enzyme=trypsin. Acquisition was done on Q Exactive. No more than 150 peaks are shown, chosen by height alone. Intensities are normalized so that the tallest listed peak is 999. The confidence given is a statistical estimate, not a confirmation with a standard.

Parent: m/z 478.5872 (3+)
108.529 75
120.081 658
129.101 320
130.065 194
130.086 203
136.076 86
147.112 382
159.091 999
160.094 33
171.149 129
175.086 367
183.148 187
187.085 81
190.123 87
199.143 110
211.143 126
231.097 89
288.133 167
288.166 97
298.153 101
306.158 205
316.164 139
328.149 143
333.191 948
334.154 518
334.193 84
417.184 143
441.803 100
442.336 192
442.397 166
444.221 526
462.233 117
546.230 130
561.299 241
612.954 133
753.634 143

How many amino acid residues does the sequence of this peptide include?
11 residues.

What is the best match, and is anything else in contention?
#1 FWTEPLVVEWK - high

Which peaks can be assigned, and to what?
147.112 y1, 333.191 y2, 462.233 y3, 561.299 y4, 334.154 b2, 129.101 y1-18, 130.086 y1-17, 316.164 y2-17, 444.221 y3-18, 546.230 b4-18, 306.158 a2, 171.149 VV-28 internal, 183.148 PL-28 internal, 199.143 VV internal, 211.143 PL internal, 231.097 TE internal, 288.133 WT internal, 328.149 TEP internal, 120.081 imm(F), 159.091 imm(W), 160.094 imm(W) 13C, 334.193 y2 13C

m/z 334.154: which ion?
m/z 334.154 is due to b2, that is, the first 2 residues (FW), charge 1+.